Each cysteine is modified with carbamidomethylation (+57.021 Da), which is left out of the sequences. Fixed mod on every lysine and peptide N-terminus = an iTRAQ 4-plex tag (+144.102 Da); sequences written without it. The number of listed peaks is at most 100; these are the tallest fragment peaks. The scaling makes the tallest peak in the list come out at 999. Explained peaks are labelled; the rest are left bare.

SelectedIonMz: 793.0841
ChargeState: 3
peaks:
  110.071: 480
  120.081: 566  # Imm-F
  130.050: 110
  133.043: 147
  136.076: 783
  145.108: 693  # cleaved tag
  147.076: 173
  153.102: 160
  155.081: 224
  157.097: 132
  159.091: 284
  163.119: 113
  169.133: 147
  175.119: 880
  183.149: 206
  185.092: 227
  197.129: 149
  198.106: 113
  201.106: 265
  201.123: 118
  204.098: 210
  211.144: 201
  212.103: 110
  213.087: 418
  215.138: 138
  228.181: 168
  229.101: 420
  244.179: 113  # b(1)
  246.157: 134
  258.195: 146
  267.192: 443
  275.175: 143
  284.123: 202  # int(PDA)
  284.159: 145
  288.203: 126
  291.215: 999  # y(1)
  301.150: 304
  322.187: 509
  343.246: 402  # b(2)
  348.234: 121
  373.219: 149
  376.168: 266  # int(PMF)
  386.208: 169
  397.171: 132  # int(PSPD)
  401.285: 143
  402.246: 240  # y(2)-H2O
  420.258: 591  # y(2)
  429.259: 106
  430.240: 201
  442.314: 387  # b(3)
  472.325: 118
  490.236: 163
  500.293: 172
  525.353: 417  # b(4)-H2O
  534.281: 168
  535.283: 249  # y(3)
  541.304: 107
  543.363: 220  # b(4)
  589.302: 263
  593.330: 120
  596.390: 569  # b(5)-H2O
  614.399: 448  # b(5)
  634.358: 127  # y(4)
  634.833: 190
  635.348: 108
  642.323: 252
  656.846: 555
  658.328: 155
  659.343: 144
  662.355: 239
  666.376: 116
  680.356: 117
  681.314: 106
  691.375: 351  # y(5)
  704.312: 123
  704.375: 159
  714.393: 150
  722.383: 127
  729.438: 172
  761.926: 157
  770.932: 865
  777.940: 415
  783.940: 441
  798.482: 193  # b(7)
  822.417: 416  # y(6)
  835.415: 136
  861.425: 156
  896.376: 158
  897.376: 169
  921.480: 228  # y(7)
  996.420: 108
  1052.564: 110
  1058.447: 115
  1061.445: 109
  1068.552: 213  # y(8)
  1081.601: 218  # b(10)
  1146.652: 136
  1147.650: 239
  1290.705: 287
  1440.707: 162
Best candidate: VVVTAPSPDAPMFVMGVN[+0.9840]EK, 99%
Error: -0.3 ppm; Explained intensity: 33%; Bonds covered: 15 of 19; Source protein: Glyceraldehyde-3-phosphate dehydrogenase, testis-specific (Gapdhs, Q64467); Protein's organism: Mus musculus; Order not shown by the fragments: P6-S7, P8-A10, P11-M12

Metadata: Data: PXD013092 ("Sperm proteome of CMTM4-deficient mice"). Sample organism: Mus musculus. The sample: material: sperm; itraq mix: Cmtm4 knockout and wild type. The proteins had been digested by trypsin. The instrument in this experiment was Q Exactive.